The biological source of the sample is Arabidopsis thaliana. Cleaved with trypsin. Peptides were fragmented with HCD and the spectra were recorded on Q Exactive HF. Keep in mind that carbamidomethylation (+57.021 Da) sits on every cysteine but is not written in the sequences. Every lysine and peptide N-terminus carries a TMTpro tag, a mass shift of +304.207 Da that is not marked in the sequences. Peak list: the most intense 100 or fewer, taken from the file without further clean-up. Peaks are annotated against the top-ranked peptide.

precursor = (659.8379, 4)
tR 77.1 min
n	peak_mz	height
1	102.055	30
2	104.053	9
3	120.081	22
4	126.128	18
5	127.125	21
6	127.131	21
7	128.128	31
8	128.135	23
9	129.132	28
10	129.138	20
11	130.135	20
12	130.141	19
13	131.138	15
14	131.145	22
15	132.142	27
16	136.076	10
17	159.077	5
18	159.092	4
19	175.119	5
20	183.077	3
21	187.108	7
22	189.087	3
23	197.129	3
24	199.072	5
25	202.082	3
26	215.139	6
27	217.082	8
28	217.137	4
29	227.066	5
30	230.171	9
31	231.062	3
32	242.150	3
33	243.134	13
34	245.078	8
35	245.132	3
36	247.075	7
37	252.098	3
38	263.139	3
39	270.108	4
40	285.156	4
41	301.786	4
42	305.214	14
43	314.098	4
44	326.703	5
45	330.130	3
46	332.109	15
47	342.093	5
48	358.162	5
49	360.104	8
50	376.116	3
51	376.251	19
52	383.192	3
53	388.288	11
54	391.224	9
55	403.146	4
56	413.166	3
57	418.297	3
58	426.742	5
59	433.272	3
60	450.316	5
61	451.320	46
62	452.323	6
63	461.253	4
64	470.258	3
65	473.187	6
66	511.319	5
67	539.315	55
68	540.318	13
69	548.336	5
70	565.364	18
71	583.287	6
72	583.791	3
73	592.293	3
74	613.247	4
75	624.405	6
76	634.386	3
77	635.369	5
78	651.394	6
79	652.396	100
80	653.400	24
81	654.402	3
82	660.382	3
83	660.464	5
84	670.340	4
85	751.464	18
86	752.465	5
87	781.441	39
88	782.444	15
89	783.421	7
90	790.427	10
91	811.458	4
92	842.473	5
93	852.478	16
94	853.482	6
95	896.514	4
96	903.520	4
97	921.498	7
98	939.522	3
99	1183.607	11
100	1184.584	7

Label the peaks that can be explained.
- y1, 451.320
- y2, 565.364
- y3++, 326.703
- y4, 751.464
- b1, 376.251
- b2, 539.315
- b3, 652.396
- b4, 781.441
- b5, 852.478
- y2-NH3, 548.336
- y3-NH3, 635.369
- b3-H2O, 634.386
- b6-H2O, 921.498
- a2, 511.319
- a3, 624.405
- internal AS, 159.077
- internal VS, 187.108
- internal SE-CO, 189.087
- internal SE-H2O, 199.072
- internal SN, 202.082
- internal IE-CO, 215.139
- internal SE, 217.082
- internal ML-CO, 217.137
- internal ED-H2O, 227.066
- internal DD, 231.062
- internal IE, 243.134
- internal ED, 245.078
- internal ML, 245.132
- internal DM, 247.075
- internal SED-H2O, 314.098
- internal DDV, 330.130
- internal SED, 332.109
- internal EDD-H2O, 342.093
- internal LED, 358.162
- internal EDD, 360.104
- internal EDM, 376.116
- internal ASED, 403.146
- internal LEDD, 473.187
- Imm-E, 102.055
- Imm-M, 104.053
- Imm-Y, 136.076
- cleaved tag, 305.214
- reporter ion, 126.128
- reporter ion, 127.125
- reporter ion, 127.131
- reporter ion, 128.128
- reporter ion, 128.135
- reporter ion, 129.132
- reporter ion, 129.138
- reporter ion, 130.135
- reporter ion, 130.141
- reporter ion, 131.138
- reporter ion, 131.145
- reporter ion, 132.142
- y1 isotope, 452.323
- b2 isotope, 540.318
- b3 isotope, 653.400
- b3 2nd isotope, 654.402
- y4 isotope, 752.465
- b4 isotope, 782.444
- b5 isotope, 853.482

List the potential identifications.
1) AYIEASEDMLEDDVVSNK, probability 0.99

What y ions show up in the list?
y1, y2, y3 and y4.

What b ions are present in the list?
b1, b2, b3, b4 and b5.

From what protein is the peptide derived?
Methylthioribose-1-phosphate isomerase (At2g05830, Q9ZUG4), residues 130 to 147; number of other genes with the same peptide: 2.